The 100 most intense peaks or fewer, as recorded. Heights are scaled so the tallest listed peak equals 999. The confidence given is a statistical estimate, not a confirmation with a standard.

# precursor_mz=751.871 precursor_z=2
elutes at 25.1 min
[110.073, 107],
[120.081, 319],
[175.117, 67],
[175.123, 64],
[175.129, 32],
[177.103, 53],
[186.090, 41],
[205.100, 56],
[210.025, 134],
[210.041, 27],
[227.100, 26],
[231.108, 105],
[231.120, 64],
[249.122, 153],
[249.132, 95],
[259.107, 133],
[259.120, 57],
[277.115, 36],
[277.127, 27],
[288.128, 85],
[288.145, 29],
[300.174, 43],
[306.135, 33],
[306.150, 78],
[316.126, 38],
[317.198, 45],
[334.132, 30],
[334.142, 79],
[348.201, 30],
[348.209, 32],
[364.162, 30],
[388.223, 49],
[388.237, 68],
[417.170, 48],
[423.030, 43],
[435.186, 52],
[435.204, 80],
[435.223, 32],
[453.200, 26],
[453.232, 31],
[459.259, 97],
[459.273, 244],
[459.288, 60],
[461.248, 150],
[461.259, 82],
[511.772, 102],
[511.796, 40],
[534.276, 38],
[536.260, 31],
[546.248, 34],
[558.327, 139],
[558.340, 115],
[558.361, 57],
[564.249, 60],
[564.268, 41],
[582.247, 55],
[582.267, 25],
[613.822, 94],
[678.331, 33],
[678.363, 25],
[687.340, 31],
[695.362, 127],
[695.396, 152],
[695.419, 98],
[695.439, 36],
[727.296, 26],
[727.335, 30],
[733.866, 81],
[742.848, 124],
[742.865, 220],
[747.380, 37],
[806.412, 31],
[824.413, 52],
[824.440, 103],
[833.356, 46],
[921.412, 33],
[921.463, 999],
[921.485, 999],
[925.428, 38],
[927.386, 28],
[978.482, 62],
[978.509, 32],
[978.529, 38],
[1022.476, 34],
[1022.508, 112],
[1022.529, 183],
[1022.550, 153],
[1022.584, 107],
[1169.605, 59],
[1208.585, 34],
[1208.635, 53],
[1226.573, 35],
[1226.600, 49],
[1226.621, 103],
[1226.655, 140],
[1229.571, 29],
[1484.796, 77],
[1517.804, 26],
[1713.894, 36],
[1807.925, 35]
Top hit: EFGFTPEHVAAAAR
Chance of being right: 99%
Mods: none | Molecular formula: C68H99N19O20 | Explained intensity: 45% | Cleavages seen: 12 of 13 | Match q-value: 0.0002 | Order not fixed by the main ion series: none
Explained peaks:
immonium H	110.073
immonium F	120.081
y1	175.117
a2	249.122
b2-H2O	259.107
b2	277.115
a3	306.150
b3-H2O	316.126
y3	317.198
b3	334.142
y7²⁺	348.201
internal-PEH	364.162
y4	388.237
y5	459.273
y9²⁺	461.248
y10²⁺	511.772
y6	558.340
b5-H2O	564.249
b5	582.247
y12²⁺	613.822
y7-NH3	678.363
y13²⁺	687.340
y7	695.396
prec-H2O²⁺	742.865
y8-H2O	806.412
y8	824.440
y9	921.485
b8-H2O	927.386
y10	1022.529
y11	1169.605
y12-H2O	1208.635
y12	1226.621

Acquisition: Sample from Streptomyces globisporus. Streptomyces isolates from the rhizosphere of wild medicinal plants are screened for novel bioactive compounds, with shotgun proteomics used to support discovery and characterization. Isolates were grown in ISP-4 broth for three days and their intracellular proteins were profiled. Conditions of this sample: material: mycelium; setting: rhizosphere isolate of wild medicinal plants; medium: ISP-4 broth; time: 3 days growth; extract: intracellular proteins, tryptic digest. Digestion protease: trypsin. Note that the instrument was TripleTOF 5600.